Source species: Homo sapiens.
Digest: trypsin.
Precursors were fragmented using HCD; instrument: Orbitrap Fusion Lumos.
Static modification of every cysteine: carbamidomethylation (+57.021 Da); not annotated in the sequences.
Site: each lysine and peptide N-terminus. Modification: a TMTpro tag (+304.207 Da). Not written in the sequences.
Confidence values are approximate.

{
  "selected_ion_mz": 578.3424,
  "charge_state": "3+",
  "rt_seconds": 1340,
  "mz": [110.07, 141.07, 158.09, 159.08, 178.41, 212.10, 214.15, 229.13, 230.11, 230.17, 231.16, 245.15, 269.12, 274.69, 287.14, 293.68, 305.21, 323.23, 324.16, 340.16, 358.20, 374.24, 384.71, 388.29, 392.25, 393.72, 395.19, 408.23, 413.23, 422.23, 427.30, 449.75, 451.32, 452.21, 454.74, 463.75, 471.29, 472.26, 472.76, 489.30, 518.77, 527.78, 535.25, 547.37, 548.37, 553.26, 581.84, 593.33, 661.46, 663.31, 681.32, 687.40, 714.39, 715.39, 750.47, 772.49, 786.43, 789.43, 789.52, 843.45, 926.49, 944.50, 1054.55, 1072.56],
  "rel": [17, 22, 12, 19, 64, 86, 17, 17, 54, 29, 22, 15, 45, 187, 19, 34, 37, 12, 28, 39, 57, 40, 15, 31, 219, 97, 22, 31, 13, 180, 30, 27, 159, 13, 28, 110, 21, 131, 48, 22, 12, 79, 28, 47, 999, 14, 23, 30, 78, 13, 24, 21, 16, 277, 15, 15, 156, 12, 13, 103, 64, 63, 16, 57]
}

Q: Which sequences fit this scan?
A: SPPEAGTQLPK (confidence 0.99)

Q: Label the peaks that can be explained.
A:
451.32,y1+
548.37,y2+
274.69,y2++
661.46,y3+
789.52,y4+
392.25,b1+
489.30,b2+
715.39,b4+
786.43,b5+
843.45,b6+
944.50,b7+
1072.56,b8+
772.49,y4-NH3+
471.29,b2-H2O+
926.49,b7-H2O+
1054.55,b8-H2O+
687.40,a4+
141.07,int(GT-H2O)
159.08,int(GT)
212.10,int(TQ-H2O)
230.11,int(TQ)
269.12,int(GTQ-H2O)
287.14,int(GTQ)
324.16,int(PPE)
395.19,int(PPEA)
452.21,int(PPEAG)
553.26,int(PPEAGT)
305.21,intact tag

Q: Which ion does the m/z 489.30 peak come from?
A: The ion b2+ accounts for m/z 489.30: the first 2 residues (SP), charge 1+.